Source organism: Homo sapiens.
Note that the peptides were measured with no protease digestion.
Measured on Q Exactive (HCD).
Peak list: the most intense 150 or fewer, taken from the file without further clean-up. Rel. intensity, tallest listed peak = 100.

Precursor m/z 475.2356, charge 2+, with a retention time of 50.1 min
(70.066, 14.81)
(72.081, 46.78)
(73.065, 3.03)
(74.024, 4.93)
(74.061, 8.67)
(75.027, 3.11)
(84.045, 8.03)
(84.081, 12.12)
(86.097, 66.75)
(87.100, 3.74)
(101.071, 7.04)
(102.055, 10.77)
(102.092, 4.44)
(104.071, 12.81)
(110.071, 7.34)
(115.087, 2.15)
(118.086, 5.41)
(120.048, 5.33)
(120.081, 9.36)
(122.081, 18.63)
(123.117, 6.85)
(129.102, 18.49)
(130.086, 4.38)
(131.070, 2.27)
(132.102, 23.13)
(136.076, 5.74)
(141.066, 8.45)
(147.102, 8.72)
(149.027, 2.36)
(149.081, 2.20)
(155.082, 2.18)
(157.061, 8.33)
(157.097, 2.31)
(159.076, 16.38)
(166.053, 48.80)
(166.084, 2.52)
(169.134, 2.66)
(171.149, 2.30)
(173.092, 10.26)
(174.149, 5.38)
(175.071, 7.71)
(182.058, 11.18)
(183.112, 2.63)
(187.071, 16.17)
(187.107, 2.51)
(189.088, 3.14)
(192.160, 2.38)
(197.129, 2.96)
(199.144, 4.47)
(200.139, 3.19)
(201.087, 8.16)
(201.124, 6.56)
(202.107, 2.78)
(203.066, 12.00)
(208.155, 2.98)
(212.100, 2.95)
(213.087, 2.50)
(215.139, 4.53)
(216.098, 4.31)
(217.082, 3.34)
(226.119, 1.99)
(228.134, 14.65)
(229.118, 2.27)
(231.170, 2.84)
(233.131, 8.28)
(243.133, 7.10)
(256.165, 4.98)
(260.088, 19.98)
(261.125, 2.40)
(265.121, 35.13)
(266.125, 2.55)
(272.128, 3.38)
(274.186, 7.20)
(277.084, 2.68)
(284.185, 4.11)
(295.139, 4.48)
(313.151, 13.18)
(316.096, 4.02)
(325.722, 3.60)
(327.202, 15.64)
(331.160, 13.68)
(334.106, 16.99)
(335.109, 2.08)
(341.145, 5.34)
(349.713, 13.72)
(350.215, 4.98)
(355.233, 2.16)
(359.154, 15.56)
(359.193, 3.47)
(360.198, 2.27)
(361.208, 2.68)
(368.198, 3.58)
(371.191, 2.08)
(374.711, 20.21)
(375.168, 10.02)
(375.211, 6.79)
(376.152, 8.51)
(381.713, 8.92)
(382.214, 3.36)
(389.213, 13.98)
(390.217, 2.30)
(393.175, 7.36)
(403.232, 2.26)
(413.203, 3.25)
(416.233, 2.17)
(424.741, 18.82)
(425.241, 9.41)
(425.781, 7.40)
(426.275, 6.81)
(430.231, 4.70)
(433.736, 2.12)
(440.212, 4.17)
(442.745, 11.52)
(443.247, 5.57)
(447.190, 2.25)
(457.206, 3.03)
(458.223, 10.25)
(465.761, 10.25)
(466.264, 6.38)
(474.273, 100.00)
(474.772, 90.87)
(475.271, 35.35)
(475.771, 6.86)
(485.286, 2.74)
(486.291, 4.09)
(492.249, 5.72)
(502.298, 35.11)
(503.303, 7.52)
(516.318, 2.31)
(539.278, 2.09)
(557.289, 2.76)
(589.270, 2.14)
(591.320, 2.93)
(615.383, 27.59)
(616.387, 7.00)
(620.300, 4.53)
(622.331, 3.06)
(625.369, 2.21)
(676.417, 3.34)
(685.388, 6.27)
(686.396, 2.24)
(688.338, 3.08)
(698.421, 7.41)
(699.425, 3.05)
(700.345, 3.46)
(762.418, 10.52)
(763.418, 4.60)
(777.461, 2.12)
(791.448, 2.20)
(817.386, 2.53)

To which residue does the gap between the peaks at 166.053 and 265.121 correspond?
The distance between the peaks is 99.068, which fits the residue mass of valine (V), 99.068.

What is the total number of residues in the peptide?
The peptide has 9 residues.

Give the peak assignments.
72.08,immonium V
84.05,immonium Q-NH3
101.07,immonium Q
102.06,y1-CH4SO
166.05,y1
175.07,a2
201.12,y2-CH4SO
203.07,b2
256.17,int(GVV)
260.09,b3
265.12,y2
266.13,y2 iso1
327.20,int(VVQ)
331.16,a4
341.15,b4-H2O
355.23,int(GVVV)
359.15,b4
371.19,int(DGVV)
375.17,y3-H2O
376.15,y3-NH3
430.23,a5
440.21,b5-H2O
458.22,b5
492.25,y4
539.28,b6-H2O
557.29,b6
591.32,y5

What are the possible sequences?
1) SDGVVVQVM[+15.9949] | 0.99

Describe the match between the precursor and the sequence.
The calculated m/z is 475.2366, so the error is -2.1 ppm.